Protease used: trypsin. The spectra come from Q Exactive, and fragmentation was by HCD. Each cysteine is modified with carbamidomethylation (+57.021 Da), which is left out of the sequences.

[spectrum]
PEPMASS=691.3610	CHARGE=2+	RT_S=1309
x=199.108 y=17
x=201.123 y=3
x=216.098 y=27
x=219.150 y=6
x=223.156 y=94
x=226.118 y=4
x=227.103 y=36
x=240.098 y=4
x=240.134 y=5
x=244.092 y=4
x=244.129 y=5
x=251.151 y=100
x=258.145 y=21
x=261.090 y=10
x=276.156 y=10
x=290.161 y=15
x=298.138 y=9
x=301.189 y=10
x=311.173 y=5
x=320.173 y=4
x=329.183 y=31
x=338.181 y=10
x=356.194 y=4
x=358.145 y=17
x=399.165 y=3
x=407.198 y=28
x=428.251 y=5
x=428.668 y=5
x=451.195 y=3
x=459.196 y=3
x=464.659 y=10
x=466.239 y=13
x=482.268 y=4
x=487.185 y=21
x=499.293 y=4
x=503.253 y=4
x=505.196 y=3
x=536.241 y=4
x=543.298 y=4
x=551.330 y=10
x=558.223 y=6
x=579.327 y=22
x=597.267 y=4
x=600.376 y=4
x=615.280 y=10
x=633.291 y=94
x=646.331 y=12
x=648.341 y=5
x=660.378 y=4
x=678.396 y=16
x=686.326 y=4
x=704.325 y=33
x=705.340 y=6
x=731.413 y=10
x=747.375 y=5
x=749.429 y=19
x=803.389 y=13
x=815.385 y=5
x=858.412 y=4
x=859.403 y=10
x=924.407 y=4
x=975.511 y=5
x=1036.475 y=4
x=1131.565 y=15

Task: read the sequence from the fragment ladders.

The precursor has m/z 691.3610 and charge 2+, which gives a neutral mass of 1380.707 Da.

Starting from water plus a proton (19.018), the y series reads from the C-terminus:
y2 276.156: +257.138 = a mass that would fit E + K, or R + T
y3 407.198: +131.042 = M
y4 536.241: +129.043 = E
y5 633.291: +97.050 = P
y6 704.325: +71.034 = A
y7 803.389: +99.064 = V
y? 1131.565: +328.176 = unidentified residues
What is left from the last y ion to MH+: 250.15 = a mass that would fit H + L/I

Beginning at a proton (1.007), read the b ions from the N-terminus:
b2 251.151: +250.144 = a mass that would fit H + L/I
b3 338.181: +87.030 = S
b4 466.239: +128.058 = Q
b5 579.327: +113.088 = L/I
b6 678.396: +99.069 = V
b7 749.429: +71.033 = A
b9 975.511: +226.082 = a mass that would fit E + P
(MH+ - H2O) less the final b ion: 388.19 = unidentified residues

Reading, N- to C-terminus: <gap 250.144>SQLVAPEM<gap 257.138> (unresolved stretches are given as masses). L is written for L/I.

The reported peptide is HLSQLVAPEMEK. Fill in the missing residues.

250.144 = HL (calculated 250.143)
257.138 = EK (calculated 257.138)
Whole peptide: calculated 1380.707 Da, measured 1380.707.

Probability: 99%
Peak annotations: y2 (276.156) | y3 (407.198) | y4 (536.241) | y5 (633.291) | y6 (704.325) | y7 (803.389) | y10 (1131.565) | b2 (251.151) | b3 (338.181) | b4 (466.239) | b5 (579.327) | b6 (678.396) | b7 (749.429) | b9 (975.511) | y2-H2O (258.145) | y5-H2O (615.280) | y6-H2O (686.326) | b3-H2O (320.173) | b6-H2O (660.378) | b7-H2O (731.413) | a2 (223.156) | a5 (551.330) | int PE-CO (199.108) | int LS (201.123) | int SQ (216.098) | int PE (227.103) | int EM (261.090) | int APE (298.138) | int LSQ-H2O (311.173) | int LSQ (329.183) | int PEM (358.145) | int SQLV (428.251) | int PEME (487.185)